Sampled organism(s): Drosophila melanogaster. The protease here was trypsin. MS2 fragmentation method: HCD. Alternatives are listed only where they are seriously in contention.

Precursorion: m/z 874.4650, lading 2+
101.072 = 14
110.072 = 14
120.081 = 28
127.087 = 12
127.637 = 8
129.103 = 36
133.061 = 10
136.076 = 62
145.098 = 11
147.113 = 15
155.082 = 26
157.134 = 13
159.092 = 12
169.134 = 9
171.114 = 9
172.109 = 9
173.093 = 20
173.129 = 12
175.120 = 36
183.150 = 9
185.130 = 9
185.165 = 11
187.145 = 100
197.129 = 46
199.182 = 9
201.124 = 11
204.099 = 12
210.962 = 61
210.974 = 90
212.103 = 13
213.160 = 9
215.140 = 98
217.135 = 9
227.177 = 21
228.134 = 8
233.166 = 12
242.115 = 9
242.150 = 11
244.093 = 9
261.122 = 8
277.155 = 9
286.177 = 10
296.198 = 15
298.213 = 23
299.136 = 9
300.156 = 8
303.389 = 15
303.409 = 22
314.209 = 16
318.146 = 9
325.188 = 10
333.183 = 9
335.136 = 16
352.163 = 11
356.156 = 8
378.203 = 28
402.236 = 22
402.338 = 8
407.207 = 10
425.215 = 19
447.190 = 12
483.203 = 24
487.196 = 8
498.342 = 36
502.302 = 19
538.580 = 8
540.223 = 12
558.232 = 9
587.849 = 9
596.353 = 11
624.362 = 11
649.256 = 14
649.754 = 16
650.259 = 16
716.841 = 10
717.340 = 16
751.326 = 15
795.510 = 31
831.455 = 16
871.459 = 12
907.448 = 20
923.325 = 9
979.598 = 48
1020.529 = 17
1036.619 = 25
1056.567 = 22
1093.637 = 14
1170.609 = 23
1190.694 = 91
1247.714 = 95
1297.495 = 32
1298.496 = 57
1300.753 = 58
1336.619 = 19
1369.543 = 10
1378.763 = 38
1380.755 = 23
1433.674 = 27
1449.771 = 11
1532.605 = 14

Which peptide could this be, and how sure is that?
{"GPGSAMGPGGPSPSLPLIR": 0.99}

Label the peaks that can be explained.
a2 127.087, b2 155.082, y1 175.120, b3 212.103, internal PGS 242.115, b4 299.136, b5-H2O 352.163, b6-H2O 483.203, y4 498.342, b7-H2O 540.223, b7 558.232, y13^2 624.362, b10-H2O 751.326, y7 795.510, y9 979.598, y10 1036.619, y11 1093.637, y12 1190.694, y13 1247.714, y14 1378.763

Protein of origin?
Mitochondrial import receptor subunit TOM22 homolog (mge, Q9VZL1), residues 130 to 148.

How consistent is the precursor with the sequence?
A theoretical m/z of 874.4616 puts the error at +3.9 ppm.

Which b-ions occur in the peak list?
b2, b3, b4 and b7.

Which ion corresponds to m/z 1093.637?
m/z 1093.637 is due to y11, that is, the last 11 residues (GGPSPSLPLIR), charge 1+.